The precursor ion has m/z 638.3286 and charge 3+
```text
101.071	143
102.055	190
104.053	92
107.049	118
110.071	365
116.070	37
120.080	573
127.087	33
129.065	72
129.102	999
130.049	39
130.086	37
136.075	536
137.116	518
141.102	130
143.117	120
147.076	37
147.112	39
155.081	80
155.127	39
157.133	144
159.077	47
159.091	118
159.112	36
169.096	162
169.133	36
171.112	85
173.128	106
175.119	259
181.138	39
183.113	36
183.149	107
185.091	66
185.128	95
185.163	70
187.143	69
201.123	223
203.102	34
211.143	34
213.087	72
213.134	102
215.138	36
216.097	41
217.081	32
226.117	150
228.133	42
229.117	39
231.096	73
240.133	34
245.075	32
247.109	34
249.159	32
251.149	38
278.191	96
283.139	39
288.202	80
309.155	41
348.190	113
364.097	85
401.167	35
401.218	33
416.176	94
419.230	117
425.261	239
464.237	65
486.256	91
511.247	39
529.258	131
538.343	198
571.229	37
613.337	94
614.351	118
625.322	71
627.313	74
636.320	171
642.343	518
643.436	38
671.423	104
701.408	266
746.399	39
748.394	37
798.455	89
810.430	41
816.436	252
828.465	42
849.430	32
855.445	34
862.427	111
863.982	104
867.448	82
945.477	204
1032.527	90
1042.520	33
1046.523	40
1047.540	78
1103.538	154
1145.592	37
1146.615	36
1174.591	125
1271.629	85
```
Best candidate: KGDDLLPAGTEDYIHIR
Confidence: almost certain, 99%
Formula: C84H133N23O28
Theoretical neutral mass: 1911.9690 Da
Cleavages seen: 13 of 16
Order not fixed by the main ion series: K1-D4
Peak identities:
m/z 102.06: E immonium
m/z 110.07: H immonium
m/z 136.08: Y immonium
m/z 169.10: b2-17
m/z 175.12: y1
m/z 213.13: y3^2
m/z 226.12: PAG internal
m/z 283.14: b3-18
m/z 288.20: y2
m/z 401.17: GDDL internal
m/z 416.18: b4
m/z 425.26: y3
m/z 464.24: y7-18^2
m/z 511.25: b5-18
m/z 529.26: b5
m/z 538.34: y4
m/z 614.35: a6
m/z 625.32: b6-17
m/z 627.31: y11-18^2
m/z 636.32: y11^2
m/z 642.34: b6
m/z 701.41: y5
m/z 810.43: b8
m/z 816.44: y6
m/z 867.45: b9
m/z 945.48: y7
m/z 1046.52: y8
m/z 1103.54: y9
m/z 1174.59: y10
m/z 1271.63: y11

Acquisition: Taxonomy: Homo sapiens. Sample conditions: material: cell lysate; method: SILAC, Q Exactive; silac pair: MCF-10A vs MCF-7. Fragmentation: HCD.